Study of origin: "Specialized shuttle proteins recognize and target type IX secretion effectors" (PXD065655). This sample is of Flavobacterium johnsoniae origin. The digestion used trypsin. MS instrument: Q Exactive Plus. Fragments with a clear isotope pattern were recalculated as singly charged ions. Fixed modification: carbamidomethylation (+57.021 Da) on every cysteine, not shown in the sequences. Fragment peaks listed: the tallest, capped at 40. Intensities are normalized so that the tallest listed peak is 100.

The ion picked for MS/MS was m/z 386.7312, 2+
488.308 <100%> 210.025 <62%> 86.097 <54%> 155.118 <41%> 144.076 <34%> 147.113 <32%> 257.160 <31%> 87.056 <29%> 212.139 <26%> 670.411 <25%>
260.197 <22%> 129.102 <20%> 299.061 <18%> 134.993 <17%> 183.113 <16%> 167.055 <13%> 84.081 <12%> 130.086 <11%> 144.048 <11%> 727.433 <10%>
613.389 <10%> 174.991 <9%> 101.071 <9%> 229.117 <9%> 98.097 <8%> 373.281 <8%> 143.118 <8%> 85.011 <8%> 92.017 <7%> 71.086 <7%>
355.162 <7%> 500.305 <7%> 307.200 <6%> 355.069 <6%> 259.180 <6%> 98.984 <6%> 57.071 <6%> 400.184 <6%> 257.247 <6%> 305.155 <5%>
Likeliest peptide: GNIDLLK - 95%
Mods: none
Formula: C34H61N9O11
Monoisotopic mass: 771.4491 Da
Mass error: -1.6 ppm
Matched intensity: 51%
Backbone bonds with an ion: 4 of 6
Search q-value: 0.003
Protein's organism: Flavobacterium johnsoniae
Termini: one end was not made by the enzyme
Residues whose order the peaks leave open: G1-I3
Fragment assignments:
y4+ 488.308
imm(L/I) 86.097
a2+ 144.076
y1+ 147.113
a3+ 257.160
imm(N) 87.056
y2+ 260.197
y1-H2O+ 129.102
imm(K-NH3) 84.081
y1-NH3+ 130.086
int(ID) 229.117
y3+ 373.281
b4+ 400.184